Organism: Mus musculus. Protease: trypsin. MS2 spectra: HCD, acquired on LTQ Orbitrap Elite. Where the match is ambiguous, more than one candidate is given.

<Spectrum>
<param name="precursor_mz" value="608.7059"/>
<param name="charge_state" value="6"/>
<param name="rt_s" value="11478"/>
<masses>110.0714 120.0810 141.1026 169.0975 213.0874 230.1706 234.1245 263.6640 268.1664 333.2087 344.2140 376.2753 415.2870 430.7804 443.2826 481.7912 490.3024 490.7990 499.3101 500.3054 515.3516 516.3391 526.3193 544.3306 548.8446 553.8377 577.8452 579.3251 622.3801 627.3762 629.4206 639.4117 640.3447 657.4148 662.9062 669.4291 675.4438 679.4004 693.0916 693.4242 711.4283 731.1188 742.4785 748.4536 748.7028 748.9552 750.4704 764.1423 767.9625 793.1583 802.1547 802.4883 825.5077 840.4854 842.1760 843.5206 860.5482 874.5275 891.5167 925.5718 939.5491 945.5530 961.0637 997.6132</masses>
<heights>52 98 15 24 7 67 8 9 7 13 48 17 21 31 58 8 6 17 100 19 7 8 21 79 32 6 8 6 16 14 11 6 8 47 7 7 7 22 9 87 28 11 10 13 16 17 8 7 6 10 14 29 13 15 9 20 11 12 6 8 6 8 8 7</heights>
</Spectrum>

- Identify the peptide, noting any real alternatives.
  [TMT6plex]-NVTLPAVFK[TMT6plex]APIRPDIVNFVHTNLRK[TMT6plex]
Confidence: 0.99
Alternative assignments: -

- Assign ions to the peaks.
  376.2753: y1
860.5482: y5
430.7804: y5^2
997.6132: y6
499.3101: y6^2
333.2087: y6^3
548.8446: y7^2
622.3801: y8^2
679.4004: y9^2
891.5167: y13^2
344.2140: b1
443.2826: b2
544.3306: b3
657.4148: b4
825.5077: b6
750.4704: b10^2
693.4242: b15^3
731.1188: b16^3
764.1423: b17^3
802.1547: b18^3
515.3516: y2-NH3
742.4785: y4-NH3
843.5206: y5-NH3
490.3024: y6-H2O^2
490.7990: y6-NH3^2
526.3193: b3-H2O
415.2870: a2
516.3391: a3
629.4206: a4
141.1026: internal-PA-CO
169.0975: internal-PA
213.0874: internal-PD
268.1664: internal-PAV
579.3251: internal-PIRPD
675.4438: internal-AVFK[TMT6plex]
110.0714: imm H
120.0810: imm F
230.1706: cleaved tag
802.4883: b18^3 M+1

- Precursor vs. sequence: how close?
  Theoretical m/z 608.7041; mass error +3.0 ppm.